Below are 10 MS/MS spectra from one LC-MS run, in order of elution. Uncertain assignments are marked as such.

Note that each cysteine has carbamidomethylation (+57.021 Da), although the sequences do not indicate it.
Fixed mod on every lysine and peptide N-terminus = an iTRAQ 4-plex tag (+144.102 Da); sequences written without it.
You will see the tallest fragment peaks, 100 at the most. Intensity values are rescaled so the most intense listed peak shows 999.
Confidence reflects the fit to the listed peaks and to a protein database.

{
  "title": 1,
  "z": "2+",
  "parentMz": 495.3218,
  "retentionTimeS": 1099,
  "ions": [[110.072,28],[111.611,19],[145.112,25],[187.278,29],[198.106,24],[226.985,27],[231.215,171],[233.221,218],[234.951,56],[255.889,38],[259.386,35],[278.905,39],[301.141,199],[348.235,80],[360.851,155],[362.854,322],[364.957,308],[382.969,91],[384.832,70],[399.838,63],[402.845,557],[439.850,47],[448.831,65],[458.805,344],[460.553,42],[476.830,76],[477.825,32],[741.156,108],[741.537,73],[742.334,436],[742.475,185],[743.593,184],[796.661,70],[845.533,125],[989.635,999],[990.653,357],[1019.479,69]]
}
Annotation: -
Matches: unknown

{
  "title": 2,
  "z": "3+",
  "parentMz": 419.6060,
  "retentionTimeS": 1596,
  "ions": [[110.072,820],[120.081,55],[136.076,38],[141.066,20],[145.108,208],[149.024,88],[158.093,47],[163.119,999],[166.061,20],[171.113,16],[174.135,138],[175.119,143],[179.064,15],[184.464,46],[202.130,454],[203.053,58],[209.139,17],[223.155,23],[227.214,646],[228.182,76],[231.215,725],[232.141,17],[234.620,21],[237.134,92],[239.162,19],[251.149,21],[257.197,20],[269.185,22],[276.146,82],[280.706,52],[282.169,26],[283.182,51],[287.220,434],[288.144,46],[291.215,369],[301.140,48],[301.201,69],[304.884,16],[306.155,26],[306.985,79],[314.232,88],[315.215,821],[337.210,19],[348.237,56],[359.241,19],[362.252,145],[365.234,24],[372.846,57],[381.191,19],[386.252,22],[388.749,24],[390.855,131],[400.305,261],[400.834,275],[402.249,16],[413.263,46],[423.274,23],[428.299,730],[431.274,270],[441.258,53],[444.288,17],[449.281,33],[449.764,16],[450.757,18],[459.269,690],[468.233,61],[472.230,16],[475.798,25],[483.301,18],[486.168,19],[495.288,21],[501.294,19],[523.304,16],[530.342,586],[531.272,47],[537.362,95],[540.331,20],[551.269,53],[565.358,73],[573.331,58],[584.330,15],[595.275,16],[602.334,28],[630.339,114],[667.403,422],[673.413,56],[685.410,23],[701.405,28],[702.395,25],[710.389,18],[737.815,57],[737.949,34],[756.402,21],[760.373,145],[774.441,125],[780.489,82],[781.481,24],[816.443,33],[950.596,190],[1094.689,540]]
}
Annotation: -
Matches: unidentified

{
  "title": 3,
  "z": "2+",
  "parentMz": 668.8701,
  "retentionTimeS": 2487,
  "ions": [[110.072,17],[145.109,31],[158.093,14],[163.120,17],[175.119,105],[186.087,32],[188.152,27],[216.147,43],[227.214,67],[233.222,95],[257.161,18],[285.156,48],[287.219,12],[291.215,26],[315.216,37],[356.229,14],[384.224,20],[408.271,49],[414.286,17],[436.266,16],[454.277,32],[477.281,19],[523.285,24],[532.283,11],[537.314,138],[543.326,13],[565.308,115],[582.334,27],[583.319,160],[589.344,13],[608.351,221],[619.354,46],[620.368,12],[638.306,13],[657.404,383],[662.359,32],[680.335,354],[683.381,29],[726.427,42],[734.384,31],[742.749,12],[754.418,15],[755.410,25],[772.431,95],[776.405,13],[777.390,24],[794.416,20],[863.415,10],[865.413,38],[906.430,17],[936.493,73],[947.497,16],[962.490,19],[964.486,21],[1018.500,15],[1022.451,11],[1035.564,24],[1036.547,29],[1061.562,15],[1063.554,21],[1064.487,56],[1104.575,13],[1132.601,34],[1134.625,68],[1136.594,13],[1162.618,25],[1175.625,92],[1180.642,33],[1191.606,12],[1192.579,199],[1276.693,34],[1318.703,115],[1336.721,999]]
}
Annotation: -
Matches: not identified

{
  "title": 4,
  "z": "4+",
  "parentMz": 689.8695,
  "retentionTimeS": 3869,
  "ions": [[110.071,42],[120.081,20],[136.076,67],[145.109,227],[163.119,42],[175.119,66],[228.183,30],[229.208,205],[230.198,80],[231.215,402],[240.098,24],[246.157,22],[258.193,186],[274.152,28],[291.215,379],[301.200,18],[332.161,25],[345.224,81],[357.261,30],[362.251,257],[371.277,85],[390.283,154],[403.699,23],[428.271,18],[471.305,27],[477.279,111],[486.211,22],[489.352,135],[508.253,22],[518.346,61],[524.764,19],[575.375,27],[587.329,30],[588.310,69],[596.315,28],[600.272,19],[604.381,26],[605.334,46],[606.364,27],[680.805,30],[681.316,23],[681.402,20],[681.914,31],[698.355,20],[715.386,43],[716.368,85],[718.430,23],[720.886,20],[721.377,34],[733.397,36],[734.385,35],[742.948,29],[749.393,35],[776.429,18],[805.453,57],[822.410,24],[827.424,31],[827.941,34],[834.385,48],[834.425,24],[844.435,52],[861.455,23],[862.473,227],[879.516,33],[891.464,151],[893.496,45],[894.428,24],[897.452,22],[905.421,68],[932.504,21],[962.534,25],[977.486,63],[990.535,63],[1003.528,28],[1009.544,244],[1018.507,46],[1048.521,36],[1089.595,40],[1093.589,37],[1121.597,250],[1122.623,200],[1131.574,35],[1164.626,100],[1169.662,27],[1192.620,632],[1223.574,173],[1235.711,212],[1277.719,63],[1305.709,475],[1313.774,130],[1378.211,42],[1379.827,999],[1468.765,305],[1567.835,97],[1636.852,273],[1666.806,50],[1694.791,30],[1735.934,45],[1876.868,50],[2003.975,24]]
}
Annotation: -
Matches: not identified
Several fragments fit a peptide of similar m/z: LLFGSNDVVK, charge 2, m/z 690.41; its peaks: y1 291.215, b2 371.277, y2 390.283, y3 489.352, b3 518.346, y4 604.381, y6 805.453, y7 862.473, b7 891.464, b8 990.535, y8 1009.544, y9 1122.623

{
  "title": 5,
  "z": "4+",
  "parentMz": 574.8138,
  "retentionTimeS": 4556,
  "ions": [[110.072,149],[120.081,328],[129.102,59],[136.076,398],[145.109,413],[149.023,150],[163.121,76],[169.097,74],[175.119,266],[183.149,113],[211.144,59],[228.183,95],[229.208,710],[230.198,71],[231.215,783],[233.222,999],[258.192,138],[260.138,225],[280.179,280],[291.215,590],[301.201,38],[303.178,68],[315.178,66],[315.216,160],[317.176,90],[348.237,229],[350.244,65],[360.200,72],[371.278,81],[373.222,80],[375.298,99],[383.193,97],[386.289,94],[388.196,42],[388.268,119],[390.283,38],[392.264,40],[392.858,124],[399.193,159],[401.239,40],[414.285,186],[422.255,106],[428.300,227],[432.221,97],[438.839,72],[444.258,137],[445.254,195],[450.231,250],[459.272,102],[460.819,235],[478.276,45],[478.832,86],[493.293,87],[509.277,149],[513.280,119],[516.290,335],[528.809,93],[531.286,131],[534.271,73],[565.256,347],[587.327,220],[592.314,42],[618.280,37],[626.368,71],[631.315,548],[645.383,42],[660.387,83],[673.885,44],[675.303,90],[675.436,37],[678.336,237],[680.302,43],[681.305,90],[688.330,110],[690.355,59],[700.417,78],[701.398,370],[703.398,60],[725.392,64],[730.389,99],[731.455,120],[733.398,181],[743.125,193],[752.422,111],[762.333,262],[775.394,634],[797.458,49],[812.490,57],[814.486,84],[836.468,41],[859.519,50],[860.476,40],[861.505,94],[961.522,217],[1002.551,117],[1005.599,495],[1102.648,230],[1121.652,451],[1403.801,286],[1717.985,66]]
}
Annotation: -
Matches: not identified

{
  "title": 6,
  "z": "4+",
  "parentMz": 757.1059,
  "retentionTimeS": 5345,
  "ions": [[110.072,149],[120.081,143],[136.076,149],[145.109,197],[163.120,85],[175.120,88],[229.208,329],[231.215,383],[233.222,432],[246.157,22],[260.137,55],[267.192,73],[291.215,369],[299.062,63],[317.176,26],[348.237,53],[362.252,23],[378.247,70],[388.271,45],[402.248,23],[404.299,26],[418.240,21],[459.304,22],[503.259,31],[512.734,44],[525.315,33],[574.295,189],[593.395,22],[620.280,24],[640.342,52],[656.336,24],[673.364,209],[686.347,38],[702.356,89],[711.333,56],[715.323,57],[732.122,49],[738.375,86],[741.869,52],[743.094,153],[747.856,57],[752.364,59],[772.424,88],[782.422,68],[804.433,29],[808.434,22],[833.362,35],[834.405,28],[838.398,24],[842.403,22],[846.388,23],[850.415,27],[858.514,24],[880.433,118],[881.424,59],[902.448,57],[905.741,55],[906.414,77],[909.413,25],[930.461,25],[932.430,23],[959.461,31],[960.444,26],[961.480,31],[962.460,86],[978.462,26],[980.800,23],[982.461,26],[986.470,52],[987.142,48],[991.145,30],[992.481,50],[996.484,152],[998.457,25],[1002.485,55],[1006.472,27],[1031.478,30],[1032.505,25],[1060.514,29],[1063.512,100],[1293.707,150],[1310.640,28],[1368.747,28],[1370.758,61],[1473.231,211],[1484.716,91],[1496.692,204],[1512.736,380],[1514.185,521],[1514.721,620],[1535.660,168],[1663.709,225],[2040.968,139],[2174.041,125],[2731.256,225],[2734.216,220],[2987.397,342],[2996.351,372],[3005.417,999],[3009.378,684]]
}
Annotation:
y1 +K	291.215
y2 +S	378.247
y3 +F	525.315
y4 +D	640.342
y8	1060.514
b4	503.259
immonium H	110.072
immonium F	120.081
immonium Y	136.076
whole tag	145.109
Matches:
1. GSVDSADYDHAYDQVVVGAEYDFSK (confidence 65%)

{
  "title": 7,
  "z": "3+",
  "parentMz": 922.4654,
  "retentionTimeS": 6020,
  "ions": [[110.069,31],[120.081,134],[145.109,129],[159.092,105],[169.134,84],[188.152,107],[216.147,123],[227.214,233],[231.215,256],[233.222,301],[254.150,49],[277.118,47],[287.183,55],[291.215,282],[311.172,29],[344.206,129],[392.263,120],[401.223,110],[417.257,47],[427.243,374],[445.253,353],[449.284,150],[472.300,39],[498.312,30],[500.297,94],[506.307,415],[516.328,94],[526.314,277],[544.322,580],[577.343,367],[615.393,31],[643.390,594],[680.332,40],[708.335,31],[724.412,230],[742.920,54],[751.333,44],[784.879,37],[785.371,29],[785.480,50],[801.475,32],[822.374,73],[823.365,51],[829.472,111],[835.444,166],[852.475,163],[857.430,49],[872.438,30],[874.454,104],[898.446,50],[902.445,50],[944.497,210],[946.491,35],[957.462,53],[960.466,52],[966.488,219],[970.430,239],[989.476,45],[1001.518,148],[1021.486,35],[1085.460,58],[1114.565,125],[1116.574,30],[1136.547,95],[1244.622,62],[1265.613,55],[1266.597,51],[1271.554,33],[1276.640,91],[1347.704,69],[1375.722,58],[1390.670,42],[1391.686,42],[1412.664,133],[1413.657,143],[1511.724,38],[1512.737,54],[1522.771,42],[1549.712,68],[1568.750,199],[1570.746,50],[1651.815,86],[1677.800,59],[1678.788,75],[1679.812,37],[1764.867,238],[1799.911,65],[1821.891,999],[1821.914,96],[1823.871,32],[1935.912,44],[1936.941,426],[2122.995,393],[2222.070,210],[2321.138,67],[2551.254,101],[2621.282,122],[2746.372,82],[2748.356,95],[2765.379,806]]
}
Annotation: -
Matches: no peptide assigned

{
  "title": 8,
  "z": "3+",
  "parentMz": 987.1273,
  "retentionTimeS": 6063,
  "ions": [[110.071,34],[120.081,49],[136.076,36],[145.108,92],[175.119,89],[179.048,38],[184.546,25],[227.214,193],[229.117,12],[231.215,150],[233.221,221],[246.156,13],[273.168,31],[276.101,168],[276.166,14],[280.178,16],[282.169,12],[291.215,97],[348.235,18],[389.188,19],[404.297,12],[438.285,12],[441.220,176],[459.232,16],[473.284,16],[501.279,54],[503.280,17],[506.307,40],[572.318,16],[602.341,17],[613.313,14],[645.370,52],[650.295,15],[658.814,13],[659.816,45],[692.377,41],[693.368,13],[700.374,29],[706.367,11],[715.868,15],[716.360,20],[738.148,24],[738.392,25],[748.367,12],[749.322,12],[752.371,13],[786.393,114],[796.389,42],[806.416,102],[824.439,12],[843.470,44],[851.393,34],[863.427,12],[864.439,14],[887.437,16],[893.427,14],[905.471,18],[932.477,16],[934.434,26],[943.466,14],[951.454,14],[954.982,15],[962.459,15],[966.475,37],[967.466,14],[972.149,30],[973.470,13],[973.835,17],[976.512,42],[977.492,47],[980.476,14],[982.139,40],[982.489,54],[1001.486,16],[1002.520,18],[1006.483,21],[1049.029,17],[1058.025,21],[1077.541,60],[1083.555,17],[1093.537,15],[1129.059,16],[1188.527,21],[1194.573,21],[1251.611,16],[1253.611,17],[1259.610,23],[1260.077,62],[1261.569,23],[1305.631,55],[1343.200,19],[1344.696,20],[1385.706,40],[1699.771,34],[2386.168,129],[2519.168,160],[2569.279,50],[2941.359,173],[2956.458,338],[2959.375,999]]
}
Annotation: -
Matches: unidentified

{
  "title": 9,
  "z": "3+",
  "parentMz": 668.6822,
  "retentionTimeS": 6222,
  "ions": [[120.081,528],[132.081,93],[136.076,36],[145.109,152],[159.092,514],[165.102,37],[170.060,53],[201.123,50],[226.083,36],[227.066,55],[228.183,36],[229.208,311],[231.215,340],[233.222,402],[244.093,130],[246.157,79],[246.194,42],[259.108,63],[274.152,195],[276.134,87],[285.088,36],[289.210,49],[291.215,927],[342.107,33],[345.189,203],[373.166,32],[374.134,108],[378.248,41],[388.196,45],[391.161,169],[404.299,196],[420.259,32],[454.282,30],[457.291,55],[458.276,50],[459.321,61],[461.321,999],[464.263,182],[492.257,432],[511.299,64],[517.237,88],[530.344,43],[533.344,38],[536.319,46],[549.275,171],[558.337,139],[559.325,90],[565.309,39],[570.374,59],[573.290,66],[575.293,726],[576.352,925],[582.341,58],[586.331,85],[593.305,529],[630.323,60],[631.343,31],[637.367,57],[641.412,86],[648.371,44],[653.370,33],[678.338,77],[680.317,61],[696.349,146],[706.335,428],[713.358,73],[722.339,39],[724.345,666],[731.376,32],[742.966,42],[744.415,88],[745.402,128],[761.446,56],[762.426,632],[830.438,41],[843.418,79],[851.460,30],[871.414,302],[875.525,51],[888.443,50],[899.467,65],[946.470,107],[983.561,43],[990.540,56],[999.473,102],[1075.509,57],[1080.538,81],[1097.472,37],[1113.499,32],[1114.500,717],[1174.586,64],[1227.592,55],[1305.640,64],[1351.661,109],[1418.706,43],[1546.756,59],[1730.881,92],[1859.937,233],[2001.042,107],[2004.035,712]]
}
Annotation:
y1 +K	291.215
y2 +I	404.299
y3 +G	461.321
y13	1730.881
b1 +E	274.152
b2 +A	345.189
b3 +F	492.257
b4 +T	593.305
b5 +M	724.345
b6 +F	871.414
b7 +Q	999.473
b8 +D	1114.500
b9 +L	1227.592
y4-17	558.337
b4-18	575.293
b5-18	706.335
b8-17	1097.472
a1	246.157
a3	464.263
a4	565.309
a5	696.349
a6	843.418
QD internal	244.093
FQ internal	276.134
FQD internal	391.161
immonium F	120.081
immonium W	159.092
whole tag	145.109
Matches:
1. EAFTMFQDLW[Oxidation]NGIK (confidence 65%)

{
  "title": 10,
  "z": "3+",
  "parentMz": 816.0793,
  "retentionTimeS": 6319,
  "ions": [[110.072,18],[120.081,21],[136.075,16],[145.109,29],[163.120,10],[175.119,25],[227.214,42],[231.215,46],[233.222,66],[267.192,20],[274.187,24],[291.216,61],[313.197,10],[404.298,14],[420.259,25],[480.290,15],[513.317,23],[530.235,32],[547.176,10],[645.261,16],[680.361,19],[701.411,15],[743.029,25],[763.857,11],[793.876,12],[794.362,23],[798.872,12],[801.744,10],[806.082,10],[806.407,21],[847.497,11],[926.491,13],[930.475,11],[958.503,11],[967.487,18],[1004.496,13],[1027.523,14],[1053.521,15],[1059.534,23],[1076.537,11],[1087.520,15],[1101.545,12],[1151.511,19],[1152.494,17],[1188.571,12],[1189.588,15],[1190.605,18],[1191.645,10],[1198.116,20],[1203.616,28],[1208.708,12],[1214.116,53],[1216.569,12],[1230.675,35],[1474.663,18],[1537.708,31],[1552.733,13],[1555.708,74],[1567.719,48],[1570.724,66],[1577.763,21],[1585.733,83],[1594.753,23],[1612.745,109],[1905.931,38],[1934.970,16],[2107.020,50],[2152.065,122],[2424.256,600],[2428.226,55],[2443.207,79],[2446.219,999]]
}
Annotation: -
Matches: unidentified

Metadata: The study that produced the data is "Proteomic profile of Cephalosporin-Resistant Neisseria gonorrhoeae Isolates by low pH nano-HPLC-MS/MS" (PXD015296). Organism: Neisseria gonorrhoeae. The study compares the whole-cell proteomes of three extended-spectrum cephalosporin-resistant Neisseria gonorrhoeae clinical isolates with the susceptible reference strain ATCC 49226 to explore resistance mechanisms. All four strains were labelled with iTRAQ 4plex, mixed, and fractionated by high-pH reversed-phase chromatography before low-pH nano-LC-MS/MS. Sample conditions: material: cells; medium: GC agar; time: 20 h growth; extract: whole-cell lysate, tryptic peptides; itraq channels: reference strain ATCC 49226 (114) and three cephalosporin-resistant clinical isolates (115, 116, 117). The proteins were cleaved with trypsin. The mass spectrometer was Q Exactive.